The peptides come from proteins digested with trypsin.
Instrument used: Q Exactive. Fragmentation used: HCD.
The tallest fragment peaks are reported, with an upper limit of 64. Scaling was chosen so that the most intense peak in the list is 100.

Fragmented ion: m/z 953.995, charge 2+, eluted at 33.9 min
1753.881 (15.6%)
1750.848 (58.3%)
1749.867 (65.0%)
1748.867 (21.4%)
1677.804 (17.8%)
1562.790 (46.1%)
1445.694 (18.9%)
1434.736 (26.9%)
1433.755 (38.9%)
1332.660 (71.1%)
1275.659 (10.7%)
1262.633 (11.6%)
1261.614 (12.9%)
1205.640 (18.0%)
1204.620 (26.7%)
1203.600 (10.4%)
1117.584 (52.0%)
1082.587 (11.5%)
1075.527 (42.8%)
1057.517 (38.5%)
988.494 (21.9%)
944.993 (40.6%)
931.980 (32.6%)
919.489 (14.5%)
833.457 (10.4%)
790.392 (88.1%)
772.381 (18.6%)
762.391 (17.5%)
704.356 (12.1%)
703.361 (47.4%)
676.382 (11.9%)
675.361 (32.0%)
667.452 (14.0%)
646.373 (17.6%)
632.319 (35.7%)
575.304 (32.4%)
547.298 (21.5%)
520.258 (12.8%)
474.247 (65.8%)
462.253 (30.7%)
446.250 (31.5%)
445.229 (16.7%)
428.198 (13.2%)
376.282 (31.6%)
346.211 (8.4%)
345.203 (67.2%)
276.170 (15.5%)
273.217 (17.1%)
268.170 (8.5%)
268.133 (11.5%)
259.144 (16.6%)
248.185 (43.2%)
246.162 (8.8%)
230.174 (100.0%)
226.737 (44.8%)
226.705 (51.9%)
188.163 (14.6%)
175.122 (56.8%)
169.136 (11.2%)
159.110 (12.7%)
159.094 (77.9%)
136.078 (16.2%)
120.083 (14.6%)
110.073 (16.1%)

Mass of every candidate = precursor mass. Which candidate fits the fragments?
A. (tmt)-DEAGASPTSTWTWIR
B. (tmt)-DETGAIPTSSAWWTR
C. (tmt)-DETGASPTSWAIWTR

C.

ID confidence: confident, 99%
Peak annotations: 159.094: imm W; 175.122: y1; 230.174: tag ion; 259.144: y2-17; 276.170: y2; 345.203: b1; 346.211: b1 isotope; 445.229: y3-17; 446.250: a2; 462.253: y3; 474.247: b2; 547.298: a3; 575.304: b3; 632.319: b4; 646.373: y5; 675.361: a5; 703.361: b5; 704.356: b5 isotope; 762.391: a6; 772.381: b6-18; 790.392: b6; 919.489: y7; 944.993: precursor-18^2; 988.494: b8; 1057.517: b9-18; 1075.527: b9; 1117.584: y9; 1204.620: y10; 1205.640: y10 isotope; 1261.614: b10; 1262.633: b10 isotope; 1275.659: y11; 1332.660: b11; 1433.755: y13; 1434.736: y13 isotope; 1562.790: y14